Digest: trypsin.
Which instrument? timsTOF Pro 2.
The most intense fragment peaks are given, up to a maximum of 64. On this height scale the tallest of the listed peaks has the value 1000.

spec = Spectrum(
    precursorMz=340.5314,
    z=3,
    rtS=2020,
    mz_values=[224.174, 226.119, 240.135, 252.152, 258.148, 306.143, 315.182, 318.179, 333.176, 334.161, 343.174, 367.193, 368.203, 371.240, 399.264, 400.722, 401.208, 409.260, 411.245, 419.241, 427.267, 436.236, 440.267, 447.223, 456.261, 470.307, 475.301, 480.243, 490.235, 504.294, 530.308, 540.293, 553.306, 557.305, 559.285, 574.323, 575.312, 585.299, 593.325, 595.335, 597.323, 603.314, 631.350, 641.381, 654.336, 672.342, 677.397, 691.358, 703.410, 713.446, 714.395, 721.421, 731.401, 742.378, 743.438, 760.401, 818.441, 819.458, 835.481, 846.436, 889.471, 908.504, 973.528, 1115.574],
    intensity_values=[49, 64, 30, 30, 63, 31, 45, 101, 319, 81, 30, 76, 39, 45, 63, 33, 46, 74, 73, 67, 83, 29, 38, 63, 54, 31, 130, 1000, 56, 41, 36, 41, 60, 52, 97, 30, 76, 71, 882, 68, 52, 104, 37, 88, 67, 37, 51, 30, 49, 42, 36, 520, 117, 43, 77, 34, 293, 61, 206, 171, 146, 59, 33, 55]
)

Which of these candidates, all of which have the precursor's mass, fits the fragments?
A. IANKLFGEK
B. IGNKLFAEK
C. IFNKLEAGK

Option: A; peptide: IANKLFGEK. Count the b and y ions that match: 5 for A, 0 for B and 1 for C.

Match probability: 0.99
Ion assignments:
mz,ion
258.148,y2-H2O
318.179,int. LFG
333.176,y3
409.260,b4-H2O
427.267,b4
447.223,int. LFGE
480.243,y4
575.312,y5-H2O
593.325,y5
703.410,y6-H2O
721.421,y6
818.441,y7-NH3
889.471,y8-NH3